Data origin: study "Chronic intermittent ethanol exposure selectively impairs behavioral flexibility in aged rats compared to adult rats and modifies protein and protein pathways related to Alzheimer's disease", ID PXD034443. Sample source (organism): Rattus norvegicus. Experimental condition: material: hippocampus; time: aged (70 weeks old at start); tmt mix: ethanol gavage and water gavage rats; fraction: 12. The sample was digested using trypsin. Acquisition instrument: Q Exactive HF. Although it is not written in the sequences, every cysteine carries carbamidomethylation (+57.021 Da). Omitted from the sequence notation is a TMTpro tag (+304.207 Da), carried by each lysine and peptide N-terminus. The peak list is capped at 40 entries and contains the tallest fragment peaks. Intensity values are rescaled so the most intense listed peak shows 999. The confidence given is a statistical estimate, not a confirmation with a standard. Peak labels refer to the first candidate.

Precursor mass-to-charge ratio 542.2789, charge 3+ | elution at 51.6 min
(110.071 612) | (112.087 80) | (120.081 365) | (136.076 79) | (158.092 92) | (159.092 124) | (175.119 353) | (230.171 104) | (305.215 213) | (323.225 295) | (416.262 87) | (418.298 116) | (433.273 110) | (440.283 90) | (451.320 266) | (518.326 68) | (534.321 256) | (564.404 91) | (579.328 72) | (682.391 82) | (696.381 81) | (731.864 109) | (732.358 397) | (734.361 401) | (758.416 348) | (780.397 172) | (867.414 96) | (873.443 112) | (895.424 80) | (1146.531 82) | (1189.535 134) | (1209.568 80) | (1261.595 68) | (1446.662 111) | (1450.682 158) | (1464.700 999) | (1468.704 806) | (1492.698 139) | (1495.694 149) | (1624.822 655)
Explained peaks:
m/z 175.119: y1
m/z 416.262: y4
m/z 758.416: y8
m/z 873.443: y9
m/z 518.326: b2
m/z 867.414: b5
m/z 1209.568: b9
m/z 158.092: y1-NH3
m/z 1624.822: precursor
m/z 112.087: imm(R-NH3)
m/z 305.215: tag ion
Proposed peptide: VNPDDVGGEALGR plus a sodium ion in place of a proton (+21.982 Da), site not determined
Reliability: 0.40
Observed mass: 1623.815 Da